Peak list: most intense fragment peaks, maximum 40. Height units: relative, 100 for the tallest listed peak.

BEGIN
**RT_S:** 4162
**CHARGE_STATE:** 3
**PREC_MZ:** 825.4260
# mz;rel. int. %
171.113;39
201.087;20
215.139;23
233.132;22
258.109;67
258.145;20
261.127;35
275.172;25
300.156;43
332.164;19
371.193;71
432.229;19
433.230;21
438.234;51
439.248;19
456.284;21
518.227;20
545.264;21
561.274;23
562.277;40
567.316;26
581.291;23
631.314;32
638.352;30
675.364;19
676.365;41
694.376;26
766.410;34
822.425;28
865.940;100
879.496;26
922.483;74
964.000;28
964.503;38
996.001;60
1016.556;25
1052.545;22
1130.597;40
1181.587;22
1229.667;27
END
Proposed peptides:
1. IGEALM(ox)ISAEDVVNHIQSIYQK (prob. 0.99)
Elemental formula: C108H176N28O36S; Calculated monoisotopic mass: 2473.2523 Da; Precursor mass error: +1.6 ppm; Share of listed intensity explained: 75%; Cleavages seen: 15 of 21; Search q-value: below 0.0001
Fragment annotation: 171.113 (b2), 201.087 (internal-EA), 233.132 (internal-LM(ox)-CO), 258.109 (internal-GEA), 258.145 (y2-NH3), 261.127 (internal-LM(ox)), 275.172 (y2), 300.156 (b3), 332.164 (internal-ALM(ox)), 371.193 (b4), 438.234 (y3), 567.316 (b6-CH4SO), 631.314 (b6), 638.352 (y5), 766.410 (y6), 822.425 (y14(2+)), 865.940 (y15(2+)), 879.496 (y7), 922.483 (y16(2+)), 964.000 (y17-CH4SO(2+)), 964.503 (y17-CH4SO(2+) isotope), 996.001 (y17(2+)), 1016.556 (y8), 1052.545 (y18(2+)), 1130.597 (y9), 1229.667 (y10)

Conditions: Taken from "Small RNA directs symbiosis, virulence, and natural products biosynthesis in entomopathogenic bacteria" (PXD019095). Origin (species): Photorhabdus laumondii. Cell pellets lysed in deoxycholate buffer, reduced with TCEP, alkylated with chloroacetamide, trypsin digested, desalted on C18 spin columns; nanoLC C18 30 min gradient on Q Exactive Plus, label-free quantification. Digested with trypsin.